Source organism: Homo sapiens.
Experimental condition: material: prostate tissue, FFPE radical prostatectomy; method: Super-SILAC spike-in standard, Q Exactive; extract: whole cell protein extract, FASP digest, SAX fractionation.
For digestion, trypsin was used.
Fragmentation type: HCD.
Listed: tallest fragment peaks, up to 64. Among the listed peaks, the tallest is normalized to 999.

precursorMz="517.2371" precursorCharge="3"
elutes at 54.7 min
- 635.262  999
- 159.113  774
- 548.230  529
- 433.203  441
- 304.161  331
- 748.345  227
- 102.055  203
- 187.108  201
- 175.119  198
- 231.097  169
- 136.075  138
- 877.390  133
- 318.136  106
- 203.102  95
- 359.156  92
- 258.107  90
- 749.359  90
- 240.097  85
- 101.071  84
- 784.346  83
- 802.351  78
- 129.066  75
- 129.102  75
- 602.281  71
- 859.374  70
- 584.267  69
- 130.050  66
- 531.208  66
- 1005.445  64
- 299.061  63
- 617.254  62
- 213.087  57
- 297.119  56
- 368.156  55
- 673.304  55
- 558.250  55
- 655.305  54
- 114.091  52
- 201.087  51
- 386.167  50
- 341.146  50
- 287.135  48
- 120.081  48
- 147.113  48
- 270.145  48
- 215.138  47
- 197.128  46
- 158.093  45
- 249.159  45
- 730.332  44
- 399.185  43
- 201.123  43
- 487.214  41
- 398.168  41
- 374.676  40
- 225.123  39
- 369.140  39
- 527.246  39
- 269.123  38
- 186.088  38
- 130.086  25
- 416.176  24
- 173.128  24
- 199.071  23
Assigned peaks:
- y1 +R, 175.119
- y2 +E, 304.161
- y3 +E, 433.203
- y4 +N(+0.98), 548.230
- y5 +S, 635.262
- y5^2, 318.136
- y6 +L, 748.345
- y6^2, 374.676
- y7 +E, 877.390
- y9 +GA, 1005.445
- b2 +SV, 187.108
- b6, 602.281
- b8 +AE, 802.351
- y1-NH3, 158.093
- y2-NH3, 287.135
- y3-NH3, 416.176
- y4-NH3, 531.208
- y5-H2O, 617.254
- y6-H2O, 730.332
- y7-H2O, 859.374
- y10-H2O^2, 558.250
- b3-H2O, 270.145
- b4-H2O, 399.185
- b5-H2O, 527.246
- b6-H2O, 584.267
- b7-H2O, 655.305
- b8-H2O, 784.346
- a2, 159.113
- int GA, 129.066
- int VT-CO, 173.128
- int QG, 186.088
- int AE, 201.087
- int VT, 201.123
- int TE-CO, 203.102
- int TE-H2O, 213.087
- int TE, 231.097
- int EQ-H2O, 240.097
- int EQ, 258.107
- int TEQ-H2O, 341.146
- int TEQ, 359.156
- int EQGA, 386.167
- Q immonium, 101.071
- E immonium, 102.055
Best candidate: SVTEQGAELSN(+0.98)EER (very strong, 99%)
Mods: deamidation on N11; Elemental formula: C61H100N18O29; Calculated monoisotopic mass: 1548.6904 Da; Precursor error: -0.6 ppm; Matched intensity: 84%; Cleavages seen: 10 of 13; Species: Homo sapiens; Order taken from the database: S1-V2, T3-Q5